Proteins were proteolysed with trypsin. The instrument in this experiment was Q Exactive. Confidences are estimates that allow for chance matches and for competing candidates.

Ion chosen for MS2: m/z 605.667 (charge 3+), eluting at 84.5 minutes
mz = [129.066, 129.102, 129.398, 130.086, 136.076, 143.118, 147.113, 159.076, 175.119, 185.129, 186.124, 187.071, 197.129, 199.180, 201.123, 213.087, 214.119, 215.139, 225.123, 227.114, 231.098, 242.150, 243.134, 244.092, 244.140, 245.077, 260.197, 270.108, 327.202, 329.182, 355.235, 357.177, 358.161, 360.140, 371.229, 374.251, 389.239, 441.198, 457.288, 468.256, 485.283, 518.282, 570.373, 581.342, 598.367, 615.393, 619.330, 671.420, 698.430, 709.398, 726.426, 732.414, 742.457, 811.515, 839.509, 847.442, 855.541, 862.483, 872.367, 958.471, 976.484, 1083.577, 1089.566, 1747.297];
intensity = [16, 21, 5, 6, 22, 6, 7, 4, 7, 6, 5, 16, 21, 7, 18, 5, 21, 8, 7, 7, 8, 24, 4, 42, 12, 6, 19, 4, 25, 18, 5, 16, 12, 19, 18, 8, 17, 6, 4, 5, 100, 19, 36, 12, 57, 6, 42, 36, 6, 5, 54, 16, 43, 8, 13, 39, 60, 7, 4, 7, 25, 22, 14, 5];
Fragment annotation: 147.113 y_1+; 260.197 y_2+; 389.239 y_3+; 518.282 y_4+; 619.330 y_5+; 732.414 y_6+; 847.442 y_7+; 976.484 y_8+; 1089.566 y_9+; 244.140 b_2+; 485.283 b_4+; 598.367 b_5+; 726.426 b_6+; 839.509 b_7+; 1083.577 b_9+; 129.102 y_1-H2O+; 130.086 y_1-NH3+; 371.229 y_3-H2O+; 958.471 y_8-H2O+; 227.114 b_2-NH3+; 468.256 b_4-NH3+; 581.342 b_5-NH3+; 709.398 b_6-NH3+; 457.288 a_4+; 570.373 a_5+; 698.430 a_6+; 811.515 a_7+; 197.129 int IT-H2O; 213.087 int TE-H2O; 215.139 int IT; 225.123 int LE-H2O; 231.098 int TE; 242.150 int LQ; 243.134 int LE; 245.077 int ED; 355.235 int LQI; 358.161 int LED; 360.140 int TEE
Potential peptides:
1. SRLQIQLEDITEELK (99%)
Chemical formula: C78H135N21O28
Explained intensity: 63%
Bond coverage: 12 of 14
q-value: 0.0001
Order taken from the database: S1-R2, L3-Q4
Apparently also in the isolation window: DAGIIAGLNVLR (2+, m/z 606.36): 175.119 y_1+; 187.071 b_2+; 244.092 b_3+; 357.177 b_4+; 671.420 y_6+; 742.457 y_7+; 855.541 y_8+